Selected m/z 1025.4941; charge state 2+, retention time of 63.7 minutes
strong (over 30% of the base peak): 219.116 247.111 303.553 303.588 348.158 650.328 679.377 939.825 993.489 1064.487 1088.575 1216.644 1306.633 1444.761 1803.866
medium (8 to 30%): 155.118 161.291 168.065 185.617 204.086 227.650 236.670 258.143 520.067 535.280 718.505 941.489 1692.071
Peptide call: M(+15.99)VTEEDIQFYVQEFKK [90%]
Monoisotopic mass: 2048.9765 Da; Mass error: -1.4 ppm; Explained intensity: 48%; Source protein: Epoxide hydrolase 2 (EPHX2, F6QS88); Residues: 467-482; Organism: Bos taurus; Order not fixed by the main ion series: M1-V2, D6-I7, F9-V11, Q12-K16
Peaks accounted for: a2 = 219.116, b2 = 247.111, b3 = 348.158, y5 = 679.377, precursor-CH4SO++ = 993.489, y8 = 1088.575, y9 = 1216.644, y11 = 1444.761, y14 = 1803.866

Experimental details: Organism of origin: Bos taurus. Sample conditions: strain: German Holstein; material: kidney cortex and medulla; medium: total mixed ration, 15% crude protein. The sample was digested using trypsin. What were the spectra measured on? Q Exactive HF.